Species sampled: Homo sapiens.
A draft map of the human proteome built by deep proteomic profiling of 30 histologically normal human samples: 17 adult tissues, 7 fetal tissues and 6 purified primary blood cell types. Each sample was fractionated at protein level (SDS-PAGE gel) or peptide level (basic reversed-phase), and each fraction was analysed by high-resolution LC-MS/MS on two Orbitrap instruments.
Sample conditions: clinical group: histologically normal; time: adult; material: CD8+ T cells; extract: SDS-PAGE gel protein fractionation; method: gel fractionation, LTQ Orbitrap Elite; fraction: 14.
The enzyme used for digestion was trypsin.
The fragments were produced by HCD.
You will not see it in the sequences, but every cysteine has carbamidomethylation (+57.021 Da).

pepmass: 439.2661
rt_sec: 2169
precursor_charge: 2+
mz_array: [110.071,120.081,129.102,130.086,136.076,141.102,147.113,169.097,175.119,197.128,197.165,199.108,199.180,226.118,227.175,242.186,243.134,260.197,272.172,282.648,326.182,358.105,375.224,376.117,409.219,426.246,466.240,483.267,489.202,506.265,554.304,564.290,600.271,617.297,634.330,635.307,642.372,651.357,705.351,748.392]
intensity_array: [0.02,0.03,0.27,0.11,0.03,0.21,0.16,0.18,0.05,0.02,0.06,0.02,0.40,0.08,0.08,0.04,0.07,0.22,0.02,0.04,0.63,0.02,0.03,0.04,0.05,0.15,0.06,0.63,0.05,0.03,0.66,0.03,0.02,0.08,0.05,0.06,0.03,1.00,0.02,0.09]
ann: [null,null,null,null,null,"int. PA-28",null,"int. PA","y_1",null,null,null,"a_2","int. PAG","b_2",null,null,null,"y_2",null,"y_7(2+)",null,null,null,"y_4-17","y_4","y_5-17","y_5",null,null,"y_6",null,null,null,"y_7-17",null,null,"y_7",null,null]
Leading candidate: LLPAGPGPR 99%
PTMs: none | Elemental formula: C40H68N12O10 | Intensity explained: 73% | Bond coverage: 6 of 8 | Protein match: DENN domain-containing protein 2D (DENND2D, Q9H6A0) | Taxon: Homo sapiens